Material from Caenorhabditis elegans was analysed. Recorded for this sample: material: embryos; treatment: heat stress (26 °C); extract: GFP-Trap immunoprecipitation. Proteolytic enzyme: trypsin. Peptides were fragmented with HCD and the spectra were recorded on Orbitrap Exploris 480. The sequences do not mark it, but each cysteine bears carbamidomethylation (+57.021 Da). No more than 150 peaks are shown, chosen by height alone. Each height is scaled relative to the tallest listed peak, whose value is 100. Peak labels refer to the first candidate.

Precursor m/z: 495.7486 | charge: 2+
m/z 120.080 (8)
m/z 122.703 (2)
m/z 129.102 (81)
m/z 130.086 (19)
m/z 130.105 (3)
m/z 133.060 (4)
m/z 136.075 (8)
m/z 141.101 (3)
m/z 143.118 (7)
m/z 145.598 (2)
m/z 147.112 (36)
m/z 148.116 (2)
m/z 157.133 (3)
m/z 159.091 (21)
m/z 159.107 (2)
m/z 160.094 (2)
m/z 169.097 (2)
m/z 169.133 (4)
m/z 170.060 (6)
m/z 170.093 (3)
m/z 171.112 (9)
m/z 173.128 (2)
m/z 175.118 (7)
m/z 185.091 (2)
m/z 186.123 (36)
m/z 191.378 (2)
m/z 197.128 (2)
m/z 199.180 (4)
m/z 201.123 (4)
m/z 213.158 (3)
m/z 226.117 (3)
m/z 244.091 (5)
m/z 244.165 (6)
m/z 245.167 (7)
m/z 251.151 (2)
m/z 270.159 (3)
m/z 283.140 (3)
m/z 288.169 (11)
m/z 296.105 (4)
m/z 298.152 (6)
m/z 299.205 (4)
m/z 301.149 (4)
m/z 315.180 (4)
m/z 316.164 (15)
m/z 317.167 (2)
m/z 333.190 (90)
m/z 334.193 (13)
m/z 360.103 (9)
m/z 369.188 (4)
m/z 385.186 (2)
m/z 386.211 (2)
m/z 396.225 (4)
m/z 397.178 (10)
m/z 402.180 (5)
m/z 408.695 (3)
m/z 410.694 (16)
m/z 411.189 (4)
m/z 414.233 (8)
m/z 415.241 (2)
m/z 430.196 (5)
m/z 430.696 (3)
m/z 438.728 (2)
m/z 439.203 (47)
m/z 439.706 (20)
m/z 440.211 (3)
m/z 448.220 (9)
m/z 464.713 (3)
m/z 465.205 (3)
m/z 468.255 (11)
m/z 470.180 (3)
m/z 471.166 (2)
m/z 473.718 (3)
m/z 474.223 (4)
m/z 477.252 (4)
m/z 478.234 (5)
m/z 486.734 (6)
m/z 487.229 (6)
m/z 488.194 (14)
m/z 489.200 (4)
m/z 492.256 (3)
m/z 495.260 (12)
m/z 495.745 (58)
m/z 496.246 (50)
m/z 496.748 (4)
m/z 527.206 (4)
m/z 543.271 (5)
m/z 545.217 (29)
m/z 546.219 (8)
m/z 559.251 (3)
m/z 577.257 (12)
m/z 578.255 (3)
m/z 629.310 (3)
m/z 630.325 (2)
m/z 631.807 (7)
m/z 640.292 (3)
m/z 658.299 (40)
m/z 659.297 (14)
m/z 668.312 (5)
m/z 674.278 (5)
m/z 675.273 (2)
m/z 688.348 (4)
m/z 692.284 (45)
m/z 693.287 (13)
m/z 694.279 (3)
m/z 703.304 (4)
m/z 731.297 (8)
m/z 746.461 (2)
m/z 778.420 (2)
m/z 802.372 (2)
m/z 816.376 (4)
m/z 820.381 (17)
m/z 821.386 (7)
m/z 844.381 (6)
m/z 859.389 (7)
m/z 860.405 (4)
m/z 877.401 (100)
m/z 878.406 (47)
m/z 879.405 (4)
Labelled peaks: 147.112 -> y1, 333.190 -> y2, 448.220 -> y3, 577.257 -> y4, 692.284 -> y5, 820.381 -> y6, 410.694 -> y6++, 877.401 -> y7, 439.203 -> y7++, 171.112 -> b2, 299.205 -> b3, 414.233 -> b4, 543.271 -> b5, 658.299 -> b6, 844.381 -> b7, 129.102 -> y1-H2O, 130.086 -> y1-NH3, 315.180 -> y2-H2O, 316.164 -> y2-NH3, 559.251 -> y4-H2O, 674.278 -> y5-H2O, 802.372 -> y6-H2O, 402.180 -> y6-NH3++, 859.389 -> y7-H2O, 430.196 -> y7-H2O++, 396.225 -> b4-H2O, 640.292 -> b6-H2O, 143.118 -> a2, 487.229 -> precursor-NH3++, 495.745 -> precursor++, 186.123 -> int(GK), 301.149 -> int(GKD), 360.103 -> int(DED), 488.194 -> int(KDED), 159.091 -> imm W, 130.105 -> y1-H2O 13C, 148.116 -> y1 13C, 160.094 -> imm W 13C, 317.167 -> y2-NH3 13C, 334.193 -> y2 13C, 430.696 -> y7-H2O++ 13C, 439.706 -> y7++ 13C, 440.211 -> y7++ 13C2, 489.200 -> int(KDED) 13C, 496.246 -> precursor++ 13C, 496.748 -> precursor++ 13C2, 578.255 -> y4 13C, 659.297 -> b6 13C, 693.287 -> y5 13C, 821.386 -> y6 13C, 878.406 -> y7 13C, 879.405 -> y7 13C2
Candidate peptides:
- IGKDEDWK [confident, 99%]
Mods: none
Calculated monoisotopic mass: 989.4818 Da
Explained intensity: 76%
Bonds covered: 7 of 7
Peptide ends: one end was not made by the enzyme